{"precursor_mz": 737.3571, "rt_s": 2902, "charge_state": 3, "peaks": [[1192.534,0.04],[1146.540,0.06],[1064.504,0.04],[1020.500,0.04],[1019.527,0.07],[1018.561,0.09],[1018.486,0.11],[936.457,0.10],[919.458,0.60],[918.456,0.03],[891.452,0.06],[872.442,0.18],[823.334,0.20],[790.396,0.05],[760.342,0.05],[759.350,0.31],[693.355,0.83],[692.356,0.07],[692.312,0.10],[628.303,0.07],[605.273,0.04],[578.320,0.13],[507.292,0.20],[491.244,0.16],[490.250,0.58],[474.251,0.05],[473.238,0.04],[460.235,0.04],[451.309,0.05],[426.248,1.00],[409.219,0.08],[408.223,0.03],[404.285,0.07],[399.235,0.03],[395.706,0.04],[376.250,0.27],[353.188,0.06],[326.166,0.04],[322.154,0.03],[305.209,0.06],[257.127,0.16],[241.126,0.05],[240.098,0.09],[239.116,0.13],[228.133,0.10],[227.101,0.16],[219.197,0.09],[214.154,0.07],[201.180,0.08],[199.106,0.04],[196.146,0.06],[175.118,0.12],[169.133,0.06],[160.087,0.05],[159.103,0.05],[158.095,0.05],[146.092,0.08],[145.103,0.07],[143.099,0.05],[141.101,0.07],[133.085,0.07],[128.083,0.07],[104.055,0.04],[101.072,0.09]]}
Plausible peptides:
* [iTRAQ8plex]-AMADPEVQQIMSDPAM[Oxidation]R (0.99)
Elemental formula: C84[13C]7H152N25[15N]O31S3; Theoretical neutral mass: 2209.0484 Da; Bonds covered: 14 of 16; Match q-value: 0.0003; Protein match: Stress-induced-phosphoprotein 1 (STIP1, P31948); Position in protein: 489-505; Organism: Homo sapiens; Precursor neutral mass: 2209.049 Da; Order not shown by the fragments: Q9-I10, P14-A15
Labelled peaks: y4-CH4SO 426.248, b4 693.355, b6 919.458, y4 490.250, y13++ 759.350, b1 376.250, y7 823.334, b2 507.292, int PE 227.101, int QQ 257.127, b3 578.320, y1 175.118, y6 692.312, int VQ 228.133, Q immonium 101.072, y6-CH4SO 628.303, a6 891.452, b5 790.396, y1-NH3 158.095, M immonium 104.055, int PE-CO 199.106, y5 605.273, y9 1064.504, y10 1192.534, y2 322.154

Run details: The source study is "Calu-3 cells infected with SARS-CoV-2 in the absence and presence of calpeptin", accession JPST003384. The sample comes from Homo sapiens. Sample details: strain: Calu-3; material: cells. Protein digestion was performed with trypsin. Measured on TripleTOF 5600.